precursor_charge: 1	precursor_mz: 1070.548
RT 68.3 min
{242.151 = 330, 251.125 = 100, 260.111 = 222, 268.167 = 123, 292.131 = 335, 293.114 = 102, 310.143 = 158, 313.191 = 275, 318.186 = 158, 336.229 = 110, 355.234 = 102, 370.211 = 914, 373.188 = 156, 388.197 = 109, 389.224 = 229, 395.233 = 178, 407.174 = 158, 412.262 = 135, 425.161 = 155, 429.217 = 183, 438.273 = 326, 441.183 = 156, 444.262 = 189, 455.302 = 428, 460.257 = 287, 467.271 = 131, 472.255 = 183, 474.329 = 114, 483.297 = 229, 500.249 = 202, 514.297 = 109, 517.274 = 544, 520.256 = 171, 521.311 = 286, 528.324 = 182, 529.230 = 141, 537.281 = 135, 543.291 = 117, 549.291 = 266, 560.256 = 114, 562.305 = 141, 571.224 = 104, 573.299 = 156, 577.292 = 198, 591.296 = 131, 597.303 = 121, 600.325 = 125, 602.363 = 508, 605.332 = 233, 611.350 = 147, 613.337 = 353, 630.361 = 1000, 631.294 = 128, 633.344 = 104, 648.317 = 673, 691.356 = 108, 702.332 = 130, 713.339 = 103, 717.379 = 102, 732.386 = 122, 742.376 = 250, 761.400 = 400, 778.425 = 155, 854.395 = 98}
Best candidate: GLAQIFMQY - 99%
Elemental formula: C50H75N11O13S
Cleavages seen: 5 of 8
Protein: Vacuolar protein sorting-associated protein 11 homolog (VPS11, Q9H270)
Protein positions: 386-394
Species: Homo sapiens
Neutral mass: 1069.541 Da
Order not shown by the fragments: G1-A3, Q8-Y9
Annotation:
{242.151 = 330 [b3], 251.125 = 100 [?], 260.111 = 222 [?], 268.167 = 123 [?], 292.131 = 335 [y2-H2O], 293.114 = 102 [?], 310.143 = 158 [y2], 313.191 = 275 [int(LAQ)], 318.186 = 158 [?], 336.229 = 110 [?], 355.234 = 102 [?], 370.211 = 914 [b4], 373.188 = 156 [?], 388.197 = 109 [?], 389.224 = 229 [int(QIF)], 395.233 = 178 [?], 407.174 = 158 [int(FMQ)], 412.262 = 135 [?], 425.161 = 155 [?], 429.217 = 183 [?], 438.273 = 326 [?], 441.183 = 156 [y3], 444.262 = 189 [?], 455.302 = 428 [a5], 460.257 = 287 [int(AQIF)], 467.271 = 131 [?], 472.255 = 183 [?], 474.329 = 114 [?], 483.297 = 229 [b5], 500.249 = 202 [?], 514.297 = 109 [?], 517.274 = 544 [?], 520.256 = 171 [int(QIFM)], 521.311 = 286 [?], 528.324 = 182 [?], 529.230 = 141 [?], 537.281 = 135 [?], 543.291 = 117 [?], 549.291 = 266 [?], 560.256 = 114 [?], 562.305 = 141 [?], 571.224 = 104 [y4-NH3], 573.299 = 156 [?], 577.292 = 198 [?], 591.296 = 131 [?], 597.303 = 121 [?], 600.325 = 125 [?], 602.363 = 508 [a6], 605.332 = 233 [?], 611.350 = 147 [?], 613.337 = 353 [b6-NH3], 630.361 = 1000 [b6], 631.294 = 128 [?], 633.344 = 104 [?], 648.317 = 673 [?], 691.356 = 108 [?], 702.332 = 130 [?], 713.339 = 103 [?], 717.379 = 102 [?], 732.386 = 122 [?], 742.376 = 250 [?], 761.400 = 400 [b7], 778.425 = 155 [?], 854.395 = 98 [?]}

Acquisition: Sample from Homo sapiens. Conditions of this sample: material: pancreatic islets; clinical group: non-diabetic donor; treatment: none (untreated); extract: HLA class I-bound peptides (W6/32 immunoprecipitation). Digestion: none; peptides measured without protease treatment. MS instrument: timsTOF SCP.